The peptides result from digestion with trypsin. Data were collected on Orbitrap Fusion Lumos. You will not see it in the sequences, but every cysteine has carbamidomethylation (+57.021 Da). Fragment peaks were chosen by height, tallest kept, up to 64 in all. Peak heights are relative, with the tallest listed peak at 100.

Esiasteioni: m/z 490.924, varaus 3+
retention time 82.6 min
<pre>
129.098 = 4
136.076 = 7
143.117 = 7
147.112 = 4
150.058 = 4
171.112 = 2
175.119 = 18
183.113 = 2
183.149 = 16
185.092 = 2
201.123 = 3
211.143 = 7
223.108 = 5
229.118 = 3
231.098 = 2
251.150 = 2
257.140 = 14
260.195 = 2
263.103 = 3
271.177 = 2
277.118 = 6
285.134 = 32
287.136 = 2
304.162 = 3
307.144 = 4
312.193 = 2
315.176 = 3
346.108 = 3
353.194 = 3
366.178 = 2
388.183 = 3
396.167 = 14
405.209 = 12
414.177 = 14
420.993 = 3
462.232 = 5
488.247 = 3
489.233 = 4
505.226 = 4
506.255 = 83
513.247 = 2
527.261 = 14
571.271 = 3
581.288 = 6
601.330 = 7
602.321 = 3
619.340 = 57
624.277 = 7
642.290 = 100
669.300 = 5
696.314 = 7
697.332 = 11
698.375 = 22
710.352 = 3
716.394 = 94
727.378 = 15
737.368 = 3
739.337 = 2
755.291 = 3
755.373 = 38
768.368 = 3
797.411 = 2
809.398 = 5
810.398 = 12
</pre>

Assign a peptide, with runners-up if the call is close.
#1 HFEIDLPLTTER 99%

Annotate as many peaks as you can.
175.119 (y1); 304.162 (y2); 405.209 (y3); 506.255 (y4); 619.340 (y5); 716.394 (y6); 285.134 (b2); 414.177 (b3); 527.261 (b4); 642.290 (b5); 755.373 (b6); 287.136 (y2-NH3); 388.183 (y3-NH3); 488.247 (y4-H2O); 489.233 (y4-NH3); 601.330 (y5-H2O); 396.167 (b3-H2O); 624.277 (b5-H2O); 737.368 (b6-H2O); 257.140 (a2); 727.378 (a6); 183.149 (internal LP-CO); 201.123 (internal ID-CO); 211.143 (internal LP); 229.118 (internal ID); 231.098 (internal TE); 277.118 (internal FE); 312.193 (internal PLT); 505.226 (internal FEID)

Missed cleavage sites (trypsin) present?
None.